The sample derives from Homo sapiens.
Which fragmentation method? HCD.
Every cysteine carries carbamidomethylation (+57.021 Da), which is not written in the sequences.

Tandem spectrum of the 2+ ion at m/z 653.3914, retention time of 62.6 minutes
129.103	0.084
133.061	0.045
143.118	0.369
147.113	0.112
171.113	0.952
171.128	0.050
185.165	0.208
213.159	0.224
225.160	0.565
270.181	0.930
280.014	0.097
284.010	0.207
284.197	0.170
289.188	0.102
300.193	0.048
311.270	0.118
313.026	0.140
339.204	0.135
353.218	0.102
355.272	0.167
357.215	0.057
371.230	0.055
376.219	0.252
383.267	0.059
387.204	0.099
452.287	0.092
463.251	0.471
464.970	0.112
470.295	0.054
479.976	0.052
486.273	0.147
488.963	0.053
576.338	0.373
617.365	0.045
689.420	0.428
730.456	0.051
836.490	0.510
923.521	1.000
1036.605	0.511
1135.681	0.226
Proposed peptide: VAVLSFILSSAAK [99%]
PTMs: none; Calculated monoisotopic mass: 1304.7704 Da; Error: -1.6 ppm; Intensity explained: 79%; Precursor neutral mass: 1304.768 Da; Order not shown by the fragments: V1-A2
Ion assignments: 129.103: y1-H2O, 143.118: a2, 147.113: y1, 171.113: b2, 185.165: int(VL-CO), 213.159: int(VL), 270.181: b3, 284.197: int(AVL), 289.188: y3, 300.193: int(VLS), 355.272: a4, 371.230: int(AVLS), 376.219: y4, 383.267: b4, 452.287: b5-H2O, 463.251: y5, 470.295: b5, 576.338: y6, 617.365: b6, 689.420: y7, 730.456: b7, 836.490: y8, 923.521: y9, 1036.605: y10, 1135.681: y11